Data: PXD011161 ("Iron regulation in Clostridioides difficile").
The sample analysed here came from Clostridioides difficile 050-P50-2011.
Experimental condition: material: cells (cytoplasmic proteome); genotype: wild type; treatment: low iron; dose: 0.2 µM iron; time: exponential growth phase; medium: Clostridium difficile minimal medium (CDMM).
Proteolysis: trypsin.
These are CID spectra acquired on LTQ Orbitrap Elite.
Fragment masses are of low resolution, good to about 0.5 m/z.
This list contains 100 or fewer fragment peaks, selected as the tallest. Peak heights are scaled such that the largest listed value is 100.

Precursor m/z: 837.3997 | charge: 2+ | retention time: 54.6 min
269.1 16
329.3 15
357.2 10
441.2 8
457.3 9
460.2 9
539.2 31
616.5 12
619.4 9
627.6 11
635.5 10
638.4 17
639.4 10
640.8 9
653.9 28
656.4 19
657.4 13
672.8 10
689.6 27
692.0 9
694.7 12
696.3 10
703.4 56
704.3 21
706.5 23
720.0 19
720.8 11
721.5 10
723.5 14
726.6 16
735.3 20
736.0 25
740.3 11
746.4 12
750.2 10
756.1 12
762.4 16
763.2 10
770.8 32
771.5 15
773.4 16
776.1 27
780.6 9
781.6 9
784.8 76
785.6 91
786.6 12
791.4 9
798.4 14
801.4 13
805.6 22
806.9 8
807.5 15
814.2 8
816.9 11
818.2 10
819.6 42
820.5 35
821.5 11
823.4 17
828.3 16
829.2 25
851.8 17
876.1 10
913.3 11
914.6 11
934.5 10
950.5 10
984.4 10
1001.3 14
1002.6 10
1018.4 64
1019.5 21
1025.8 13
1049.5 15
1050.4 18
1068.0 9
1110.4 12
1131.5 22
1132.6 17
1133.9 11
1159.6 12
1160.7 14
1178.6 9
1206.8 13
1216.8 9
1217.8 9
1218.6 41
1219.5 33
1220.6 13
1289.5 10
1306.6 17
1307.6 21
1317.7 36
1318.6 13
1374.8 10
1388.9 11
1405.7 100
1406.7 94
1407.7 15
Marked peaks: {"269.1": "y2", "329.3": "a4", "357.2": "b4", "638.4": "b7-H2O", "656.4": "b7", "703.4": "b13 2+", "740.3": "y6", "801.4": "b8-H2O", "819.6": "b8", "828.3": "parent-H2O 2+", "934.5": "b9", "1018.4": "y8", "1019.5": "y8 13C", "1049.5": "b10", "1131.5": "y9", "1132.6": "y9 13C", "1178.6": "b11", "1218.6": "y10", "1219.5": "y10 13C", "1306.6": "b12", "1317.7": "y11", "1318.6": "y11 13C", "1405.7": "b13", "1406.7": "b13 13C"}
Peptide: AEGVVSIYDDEKVYS
Estimated confidence: 0.99
Mods: none
Molecular formula: C74H112N16O28
Calculated mass: 1672.7832 Da
Error: +1.0 ppm
Explained intensity: 37%
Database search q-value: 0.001
From protein: Flagellar biosynthesis protein FlhA (flhA, A0AB74QEE4)
Observed mass: 1672.785 Da
Order not fixed by the main ion series: A1-V4, Y14-S15